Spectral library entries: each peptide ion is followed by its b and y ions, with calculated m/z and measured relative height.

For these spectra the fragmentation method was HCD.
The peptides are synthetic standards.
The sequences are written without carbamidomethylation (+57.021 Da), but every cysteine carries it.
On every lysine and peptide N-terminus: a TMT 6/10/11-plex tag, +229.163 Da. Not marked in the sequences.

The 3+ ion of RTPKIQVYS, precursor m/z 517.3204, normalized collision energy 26
106.050 | 11 (y1)
193.639 | 7 (b1++)
244.163 | 11 (b2++)
269.113 | 52 (y2)
386.271 | 7 (b1)
471.318 | 11 (b4++)
527.860 | 22 (b5++)
584.372 | 4 (b3)
591.890 | 78 (b6++)
641.424 | 100 (b7++)
722.956 | 30 (b8++)
1063.635 | 11 (y7)

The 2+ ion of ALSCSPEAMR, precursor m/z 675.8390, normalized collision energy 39
175.119 | 100 (y1)
301.207 | 71 (b1)
306.159 | 8 (y2)
377.197 | 56 (y3)
414.291 | 18 (b2)
501.323 | 18 (b3)
506.239 | 1 (y4)
603.292 | 18 (y5)
661.354 | 28 (b4)
690.324 | 9 (y6)
748.386 | 47 (b5)
850.355 | 9 (y7)
937.387 | 24 (y8)
974.481 | 25 (b7)
1045.519 | 15 (b8)
1050.471 | 22 (y9)
1176.559 | 9 (b9)

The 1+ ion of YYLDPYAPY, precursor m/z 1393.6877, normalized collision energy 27
279.134 | 2 (y2)
393.234 | 4 (b1)
556.297 | 7 (b2)
610.287 | 2 (y5)
669.381 | 10 (b3)
784.408 | 100 (b4)
881.461 | 3 (b5)
1044.524 | 20 (b6)
1115.561 | 52 (b7)
1212.614 | 1 (b8)